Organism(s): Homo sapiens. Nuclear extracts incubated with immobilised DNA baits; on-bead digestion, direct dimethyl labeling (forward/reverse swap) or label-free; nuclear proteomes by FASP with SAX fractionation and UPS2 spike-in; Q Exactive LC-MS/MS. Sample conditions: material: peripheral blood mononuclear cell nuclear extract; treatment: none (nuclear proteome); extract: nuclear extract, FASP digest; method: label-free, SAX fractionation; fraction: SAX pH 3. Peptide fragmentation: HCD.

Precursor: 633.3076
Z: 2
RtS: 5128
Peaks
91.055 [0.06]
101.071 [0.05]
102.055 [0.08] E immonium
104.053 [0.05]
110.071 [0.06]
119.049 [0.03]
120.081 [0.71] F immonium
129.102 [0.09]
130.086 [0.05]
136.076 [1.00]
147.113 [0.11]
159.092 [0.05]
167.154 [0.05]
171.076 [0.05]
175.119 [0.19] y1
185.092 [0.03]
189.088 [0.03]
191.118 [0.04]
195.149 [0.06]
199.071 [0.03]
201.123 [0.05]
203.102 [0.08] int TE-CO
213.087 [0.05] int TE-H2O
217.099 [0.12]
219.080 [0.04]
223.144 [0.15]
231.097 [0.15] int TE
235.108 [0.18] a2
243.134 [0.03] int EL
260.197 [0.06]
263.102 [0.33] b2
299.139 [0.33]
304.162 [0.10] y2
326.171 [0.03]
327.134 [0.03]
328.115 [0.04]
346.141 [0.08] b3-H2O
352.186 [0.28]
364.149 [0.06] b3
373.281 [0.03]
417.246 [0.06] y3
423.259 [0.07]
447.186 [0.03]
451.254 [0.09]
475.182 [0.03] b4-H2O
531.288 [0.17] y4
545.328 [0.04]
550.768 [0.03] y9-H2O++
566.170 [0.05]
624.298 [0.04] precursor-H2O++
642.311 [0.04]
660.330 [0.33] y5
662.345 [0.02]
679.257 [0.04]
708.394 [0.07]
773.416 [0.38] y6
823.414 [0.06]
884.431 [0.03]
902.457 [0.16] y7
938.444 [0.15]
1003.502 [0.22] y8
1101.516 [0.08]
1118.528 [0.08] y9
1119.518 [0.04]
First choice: FDTELENLER
Reliability: 0.99
Could also be: none close
Elemental formula: C54H84N14O21
Theoretical neutral mass: 1264.5935 Da
Precursor error: +5.6 ppm
Share of listed intensity explained: 48%
Cleavages seen: 9 of 9